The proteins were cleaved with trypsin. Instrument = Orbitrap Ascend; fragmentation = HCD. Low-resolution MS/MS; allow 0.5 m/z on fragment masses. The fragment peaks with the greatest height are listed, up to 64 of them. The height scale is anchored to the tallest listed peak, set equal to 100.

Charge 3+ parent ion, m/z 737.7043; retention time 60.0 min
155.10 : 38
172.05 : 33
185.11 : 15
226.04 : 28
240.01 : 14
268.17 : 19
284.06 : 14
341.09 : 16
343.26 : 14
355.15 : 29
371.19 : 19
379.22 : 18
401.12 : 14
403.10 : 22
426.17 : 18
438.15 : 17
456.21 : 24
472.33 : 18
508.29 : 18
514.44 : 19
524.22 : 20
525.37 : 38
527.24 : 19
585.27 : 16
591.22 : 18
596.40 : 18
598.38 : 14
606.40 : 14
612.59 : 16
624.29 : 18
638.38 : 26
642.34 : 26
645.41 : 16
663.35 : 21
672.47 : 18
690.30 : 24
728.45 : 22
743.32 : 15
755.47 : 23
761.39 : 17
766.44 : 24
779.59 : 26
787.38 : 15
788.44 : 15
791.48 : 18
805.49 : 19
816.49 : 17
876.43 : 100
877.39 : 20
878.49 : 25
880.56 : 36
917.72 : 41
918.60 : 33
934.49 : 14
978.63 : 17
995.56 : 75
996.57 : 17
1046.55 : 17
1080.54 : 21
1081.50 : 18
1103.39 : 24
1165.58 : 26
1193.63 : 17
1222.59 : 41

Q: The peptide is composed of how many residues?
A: Length: 20 residues.

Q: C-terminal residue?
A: Lysine, i.e. K.

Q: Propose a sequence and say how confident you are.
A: APQETYADIGGLDNQIQEIK[Label:13C(6)15N(2)]
Certainty: confident, 99%

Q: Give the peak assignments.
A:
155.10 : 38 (y1+)
172.05 : 33 (unknown)
185.11 : 15 (unknown)
226.04 : 28 (unknown)
240.01 : 14 (unknown)
268.17 : 19 (y2+)
284.06 : 14 (unknown)
341.09 : 16 (unknown)
343.26 : 14 (unknown)
355.15 : 29 (unknown)
371.19 : 19 (unknown)
379.22 : 18 (y3-H2O+)
401.12 : 14 (unknown)
403.10 : 22 (unknown)
426.17 : 18 (b4+)
438.15 : 17 (unknown)
456.21 : 24 (unknown)
472.33 : 18 (unknown)
508.29 : 18 (y4-NH3+)
514.44 : 19 (unknown)
524.22 : 20 (b10++)
525.37 : 38 (y4+)
527.24 : 19 (b5+)
585.27 : 16 (unknown)
591.22 : 18 (unknown)
596.40 : 18 (unknown)
598.38 : 14 (unknown)
606.40 : 14 (unknown)
612.59 : 16 (unknown)
624.29 : 18 (unknown)
638.38 : 26 (y5+)
642.34 : 26 (unknown)
645.41 : 16 (unknown)
663.35 : 21 (unknown)
672.47 : 18 (unknown)
690.30 : 24 (b6+)
728.45 : 22 (unknown)
743.32 : 15 (b7-H2O+)
755.47 : 23 (unknown)
761.39 : 17 (b7+ or y14++)
766.44 : 24 (y6+)
779.59 : 26 (unknown)
787.38 : 15 (b15++)
788.44 : 15 (unknown)
791.48 : 18 (unknown)
805.49 : 19 (unknown)
816.49 : 17 (unknown)
876.43 : 100 (b8+)
877.39 : 20 (b8+ M+1)
878.49 : 25 (unknown)
880.56 : 36 (y7+)
917.72 : 41 (unknown)
918.60 : 33 (unknown)
934.49 : 14 (unknown)
978.63 : 17 (unknown)
995.56 : 75 (y8+)
996.57 : 17 (y8+ M+1)
1046.55 : 17 (b10+)
1080.54 : 21 (unknown)
1081.50 : 18 (unknown)
1103.39 : 24 (b11+)
1165.58 : 26 (y10+)
1193.63 : 17 (unknown)
1222.59 : 41 (y11+)

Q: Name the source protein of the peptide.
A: 26S proteasome regulatory subunit 4 (PSMC1, P62191), residues 179 to 198.

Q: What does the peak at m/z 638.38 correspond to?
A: m/z 638.38 is due to y5+, that is, the last 5 residues (IQEIK), charge 1+.

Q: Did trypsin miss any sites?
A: The peptide contains none.